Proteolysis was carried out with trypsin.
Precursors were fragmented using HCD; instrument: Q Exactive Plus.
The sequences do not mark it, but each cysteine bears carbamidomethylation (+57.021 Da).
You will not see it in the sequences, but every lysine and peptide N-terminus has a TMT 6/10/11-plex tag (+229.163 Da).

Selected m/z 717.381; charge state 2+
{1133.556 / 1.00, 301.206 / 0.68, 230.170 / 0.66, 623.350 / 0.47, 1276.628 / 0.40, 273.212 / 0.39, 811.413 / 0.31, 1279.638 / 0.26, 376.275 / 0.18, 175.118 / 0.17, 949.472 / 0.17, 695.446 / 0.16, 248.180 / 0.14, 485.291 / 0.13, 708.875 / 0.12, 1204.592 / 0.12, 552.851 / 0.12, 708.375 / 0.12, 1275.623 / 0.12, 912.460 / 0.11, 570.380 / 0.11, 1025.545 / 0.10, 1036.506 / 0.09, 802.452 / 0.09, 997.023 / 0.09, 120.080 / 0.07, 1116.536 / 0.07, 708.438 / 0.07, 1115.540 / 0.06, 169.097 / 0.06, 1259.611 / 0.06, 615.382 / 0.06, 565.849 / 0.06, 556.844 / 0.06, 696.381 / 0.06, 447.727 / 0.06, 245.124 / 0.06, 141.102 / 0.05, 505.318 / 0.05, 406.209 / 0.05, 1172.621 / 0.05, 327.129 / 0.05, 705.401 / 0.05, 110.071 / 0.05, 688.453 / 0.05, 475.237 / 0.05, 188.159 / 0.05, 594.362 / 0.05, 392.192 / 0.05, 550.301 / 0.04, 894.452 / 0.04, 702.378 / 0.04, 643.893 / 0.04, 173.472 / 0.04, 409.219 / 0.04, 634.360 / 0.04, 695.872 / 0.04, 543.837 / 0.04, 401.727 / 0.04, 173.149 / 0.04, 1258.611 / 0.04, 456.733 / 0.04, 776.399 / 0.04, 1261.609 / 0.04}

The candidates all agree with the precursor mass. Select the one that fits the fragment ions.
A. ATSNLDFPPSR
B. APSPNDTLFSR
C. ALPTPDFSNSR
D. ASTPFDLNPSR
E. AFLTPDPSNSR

B, sequence APSPNDTLFSR.

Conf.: almost certain
Identified fragments: 175.12 = y1, 409.22 = y3, 623.35 = y5, 949.47 = y8, 475.24 = y8 2+, 1036.51 = y9, 1133.56 = y10, 301.21 = b1, 485.29 = b3, 696.38 = b5, 811.41 = b6, 912.46 = b7, 1025.55 = b8, 1172.62 = b9, 245.12 = y2-NH3, 392.19 = y3-NH3, 1115.54 = y10-H2O, 1116.54 = y10-NH3, 894.45 = b7-H2O, 273.21 = a1, 708.38 = precursor-H2O 2+, 327.13 = internal-PND, 120.08 = imm F, 230.17 = whole tag, 708.88 = precursor-H2O 2+ iso1